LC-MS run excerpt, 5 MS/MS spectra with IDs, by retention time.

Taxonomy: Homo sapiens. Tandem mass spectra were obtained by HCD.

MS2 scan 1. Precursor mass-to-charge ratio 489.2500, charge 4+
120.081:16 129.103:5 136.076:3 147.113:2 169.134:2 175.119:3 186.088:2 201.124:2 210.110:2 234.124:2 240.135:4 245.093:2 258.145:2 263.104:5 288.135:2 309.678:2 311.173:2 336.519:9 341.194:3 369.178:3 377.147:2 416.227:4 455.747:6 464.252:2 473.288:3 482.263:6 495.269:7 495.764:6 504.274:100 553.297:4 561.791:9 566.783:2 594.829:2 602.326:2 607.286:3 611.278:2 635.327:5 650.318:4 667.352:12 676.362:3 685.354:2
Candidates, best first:
1. EKELANFDPSRPGPPSGR (confidence 90%)
Precursor error: +0.2 ppm; Bonds covered: 8 of 17; Species: Homo sapiens; Order taken from the database: E1-K2, E3-N6, S10-R11, P12-P14, P15-G17
Matched peaks: 175.119 y1 | 416.227 y4 | 667.352 y7 | 455.747 y9++ | 504.274 y10++ | 336.519 y10+++ | 561.791 y11++ | 635.327 y12++ | 258.145 b2 | 685.354 b6 | 495.269 y5-H2O | 495.764 y10-NH3++ | 240.135 b2-H2O | 369.178 b3-H2O | 482.263 b4-H2O | 553.297 b5-H2O | 186.088 int. AN | 263.104 int. FD | 341.194 int. PSR | 377.147 int. NFD | 120.081 F immonium

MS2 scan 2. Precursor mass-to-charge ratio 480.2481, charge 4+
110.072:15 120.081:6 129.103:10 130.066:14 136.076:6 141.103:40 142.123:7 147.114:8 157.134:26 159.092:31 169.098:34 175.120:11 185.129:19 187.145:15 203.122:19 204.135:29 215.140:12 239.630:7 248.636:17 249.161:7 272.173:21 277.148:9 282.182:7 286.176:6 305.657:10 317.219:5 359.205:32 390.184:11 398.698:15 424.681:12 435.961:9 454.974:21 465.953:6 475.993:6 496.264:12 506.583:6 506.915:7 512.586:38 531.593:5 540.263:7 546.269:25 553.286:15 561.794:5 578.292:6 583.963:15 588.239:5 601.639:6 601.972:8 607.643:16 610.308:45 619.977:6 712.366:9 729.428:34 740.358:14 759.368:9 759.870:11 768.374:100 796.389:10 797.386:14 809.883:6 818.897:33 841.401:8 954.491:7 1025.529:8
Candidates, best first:
1. PALTPIRDEEWGGHSPR (confidence 99%)
Precursor error: +7.3 ppm; Bonds covered: 11 of 16; Species: Homo sapiens; Order taken from the database: P5-E10
Matched peaks: 175.120 y1 | 272.173 y2 | 359.205 y3 | 496.264 y4 | 248.636 y4++ | 553.286 y5 | 277.148 y5++ | 610.308 y6 | 305.657 y6++ | 796.389 y7 | 398.698 y7++ | 768.374 y13++ | 512.586 y13+++ | 818.897 y14++ | 546.269 y14+++ | 583.963 y15+++ | 607.643 y16+++ | 169.098 b2 | 282.182 b3 | 561.794 b10++ | 239.630 y4-H2O++ | 390.184 y7-NH3++ | 759.368 y13-H2O++ | 141.103 a2 | 475.993 precursor-NH3++++ | 157.134 int. AL-CO | 185.129 int. AL | 187.145 int. LT-CO | 215.140 int. LT | 286.176 int. ALT | 740.358 int. PIRDEE | 110.072 H immonium | 159.092 W immonium | 759.870 y13-H2O++ iso1

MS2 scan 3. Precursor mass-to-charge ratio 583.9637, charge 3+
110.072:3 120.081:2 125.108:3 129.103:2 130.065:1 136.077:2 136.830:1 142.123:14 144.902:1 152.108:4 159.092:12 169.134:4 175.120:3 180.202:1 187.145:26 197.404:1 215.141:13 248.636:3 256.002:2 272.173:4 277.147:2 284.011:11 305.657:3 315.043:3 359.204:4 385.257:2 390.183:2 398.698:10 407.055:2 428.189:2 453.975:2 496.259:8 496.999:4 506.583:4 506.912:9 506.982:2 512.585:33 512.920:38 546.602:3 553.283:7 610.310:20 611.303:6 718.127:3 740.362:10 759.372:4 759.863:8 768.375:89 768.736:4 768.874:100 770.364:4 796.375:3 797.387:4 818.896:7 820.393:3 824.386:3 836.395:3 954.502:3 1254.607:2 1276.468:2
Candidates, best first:
1. LTPIRDEEWGGHSPR (confidence 99%)
Precursor error: +5.6 ppm; Bonds covered: 9 of 14; Species: Homo sapiens; Order taken from the database: P3-E8
Matched peaks: 175.120 y1 | 272.173 y2 | 359.204 y3 | 496.259 y4 | 248.636 y4++ | 553.283 y5 | 277.147 y5++ | 610.310 y6 | 305.657 y6++ | 796.375 y7 | 398.698 y7++ | 768.375 y13++ | 512.585 y13+++ | 818.896 y14++ | 215.141 b2 | 954.502 b8 | 1254.607 b11 | 390.183 y7-NH3++ | 759.372 y13-H2O++ | 759.863 y13-NH3++ | 187.145 a2 | 740.362 int. PIRDEE | 110.072 H immonium | 159.092 W immonium | 512.920 y13+++ iso1 | 768.874 y13++ iso1

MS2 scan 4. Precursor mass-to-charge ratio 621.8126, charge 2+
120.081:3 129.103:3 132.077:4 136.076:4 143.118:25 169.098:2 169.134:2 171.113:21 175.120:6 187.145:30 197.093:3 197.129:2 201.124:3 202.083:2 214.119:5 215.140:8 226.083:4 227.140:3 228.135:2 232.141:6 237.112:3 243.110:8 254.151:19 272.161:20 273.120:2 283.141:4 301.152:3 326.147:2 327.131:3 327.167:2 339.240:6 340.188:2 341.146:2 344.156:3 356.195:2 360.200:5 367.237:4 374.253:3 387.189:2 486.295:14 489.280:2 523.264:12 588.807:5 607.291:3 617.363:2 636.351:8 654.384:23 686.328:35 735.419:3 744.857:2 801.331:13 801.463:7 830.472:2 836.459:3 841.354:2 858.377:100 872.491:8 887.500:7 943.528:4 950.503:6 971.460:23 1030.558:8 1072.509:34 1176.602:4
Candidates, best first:
1. AVTLGDYYQGR (confidence 99%)
Precursor error: +5.3 ppm; Bonds covered: 8 of 10; Species: Homo sapiens; Order taken from the database: A1-V2, G5-D6
Matched peaks: 175.120 y1 | 232.141 y2 | 360.200 y3 | 523.264 y4 | 686.328 y5 | 858.377 y7 | 971.460 y8 | 1072.509 y9 | 171.113 b2 | 272.161 b3 | 841.354 y7-NH3 | 254.151 b3-H2O | 367.237 b4-H2O | 143.118 a2 | 187.145 int. TL-CO | 197.129 int. TL-H2O | 201.124 int. VT | 215.140 int. TL | 387.189 int. TLGD | 136.076 Y immonium

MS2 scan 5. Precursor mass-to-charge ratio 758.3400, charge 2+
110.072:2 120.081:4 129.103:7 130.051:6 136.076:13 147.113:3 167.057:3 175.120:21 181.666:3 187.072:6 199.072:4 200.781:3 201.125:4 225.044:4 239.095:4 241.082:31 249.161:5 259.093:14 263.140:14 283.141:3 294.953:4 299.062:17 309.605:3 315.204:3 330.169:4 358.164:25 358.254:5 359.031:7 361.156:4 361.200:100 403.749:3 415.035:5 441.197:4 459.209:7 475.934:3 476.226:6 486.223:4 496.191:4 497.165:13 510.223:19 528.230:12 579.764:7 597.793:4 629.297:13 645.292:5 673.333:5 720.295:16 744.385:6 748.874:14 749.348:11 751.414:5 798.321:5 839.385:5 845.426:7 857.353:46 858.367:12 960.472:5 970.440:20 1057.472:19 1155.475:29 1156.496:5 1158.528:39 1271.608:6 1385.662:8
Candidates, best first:
1. (+42.01)-SEVTSLHEDDWR (confidence 99%)
Precursor error: +1.1 ppm; Bonds covered: 10 of 11; Species: Homo sapiens; Order taken from the database: E8-D9
Matched peaks: 175.120 y1 | 361.200 y2 | 476.226 y3 | 720.295 y5 | 857.353 y6 | 970.440 y7 | 1057.472 y8 | 1158.528 y9 | 579.764 y9++ | 629.297 y10++ | 130.051 b1 | 259.093 b2 | 358.164 b3 | 459.209 b4 | 1155.475 b10 | 241.082 b2-H2O | 441.197 b4-H2O | 528.230 b5-H2O | 330.169 a3 | 201.125 int. VT | 497.165 int. HEDD | 110.072 H immonium